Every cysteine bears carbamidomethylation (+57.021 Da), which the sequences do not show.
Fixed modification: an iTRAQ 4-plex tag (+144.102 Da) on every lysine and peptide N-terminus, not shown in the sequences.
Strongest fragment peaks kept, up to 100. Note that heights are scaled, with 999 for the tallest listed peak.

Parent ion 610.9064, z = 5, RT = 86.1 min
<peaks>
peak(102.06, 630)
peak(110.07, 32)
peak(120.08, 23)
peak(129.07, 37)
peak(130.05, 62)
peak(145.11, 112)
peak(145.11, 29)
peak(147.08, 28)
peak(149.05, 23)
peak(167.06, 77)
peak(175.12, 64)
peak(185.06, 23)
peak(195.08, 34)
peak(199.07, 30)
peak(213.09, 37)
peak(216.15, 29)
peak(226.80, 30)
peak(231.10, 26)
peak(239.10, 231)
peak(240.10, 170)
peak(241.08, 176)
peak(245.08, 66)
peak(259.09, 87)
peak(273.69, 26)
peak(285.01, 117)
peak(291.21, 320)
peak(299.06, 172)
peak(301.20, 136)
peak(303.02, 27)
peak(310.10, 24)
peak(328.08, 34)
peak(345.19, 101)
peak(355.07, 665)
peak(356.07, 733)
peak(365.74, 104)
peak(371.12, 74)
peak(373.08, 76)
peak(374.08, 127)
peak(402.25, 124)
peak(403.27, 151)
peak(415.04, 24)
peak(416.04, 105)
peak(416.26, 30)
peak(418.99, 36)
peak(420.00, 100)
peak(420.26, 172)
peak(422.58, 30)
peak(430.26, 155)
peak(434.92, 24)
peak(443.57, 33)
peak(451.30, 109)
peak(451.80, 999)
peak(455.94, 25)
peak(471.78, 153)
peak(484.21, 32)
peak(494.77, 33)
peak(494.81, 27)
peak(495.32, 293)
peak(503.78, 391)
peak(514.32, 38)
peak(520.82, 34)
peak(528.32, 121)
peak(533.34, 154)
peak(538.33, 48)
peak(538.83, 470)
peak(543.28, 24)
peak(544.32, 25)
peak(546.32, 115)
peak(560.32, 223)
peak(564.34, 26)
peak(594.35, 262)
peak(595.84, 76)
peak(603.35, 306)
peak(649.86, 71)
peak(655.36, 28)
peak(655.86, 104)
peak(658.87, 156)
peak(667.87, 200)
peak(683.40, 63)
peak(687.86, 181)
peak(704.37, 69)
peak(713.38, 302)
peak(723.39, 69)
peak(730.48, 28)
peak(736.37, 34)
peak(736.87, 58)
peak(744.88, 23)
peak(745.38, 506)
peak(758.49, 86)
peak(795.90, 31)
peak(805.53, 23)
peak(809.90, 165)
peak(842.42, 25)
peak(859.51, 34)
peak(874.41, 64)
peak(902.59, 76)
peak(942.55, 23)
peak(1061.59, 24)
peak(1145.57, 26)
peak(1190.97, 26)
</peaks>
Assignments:
102.06  E immonium
145.11  intact tag
216.15  b1
231.10  internal-EE-28
241.08  internal-EE-18
245.08  internal-DE
259.09  internal-EE
291.21  y1
345.19  b2
365.74  b4^2+
402.25  y2-18
403.27  y4^2+
420.26  y2
430.26  b5^2+
451.80  y5^2+
494.77  b6-18^2+
495.32  y6^2+
503.78  b6^2+
533.34  y3
538.83  y7^2+
544.32  internal-SSPK
560.32  b7^2+
594.35  y8-18^2+
595.84  b8^2+
603.35  y8^2+
658.87  y9-18^2+
667.87  y9^2+
687.86  b10-98^2+
723.39  y10-18^2+
730.48  b4
745.38  b11-98^2+
805.53  y4
809.90  b12-98^2+
859.51  b5
874.41  b13-98^2+
902.59  y5
942.55  b6-64
Best candidate: AEIKEM(+15.99)LAS(+79.97)DDEEESSPKIEK
How sure: 99%
Monoisotopic mass: 3049.4901 Da; Precursor error: +1.8 ppm; Explained intensity: 57%; Bonds covered: 16 of 20; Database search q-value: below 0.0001; Taxon: Mus musculus; Observed mass: 3049.496 Da; Order taken from the database: I3-K4, S9-E12

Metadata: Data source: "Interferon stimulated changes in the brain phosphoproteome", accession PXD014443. Organism of origin: Mus musculus. Proteins were proteolysed with trypsin. Which instrument? Q Exactive.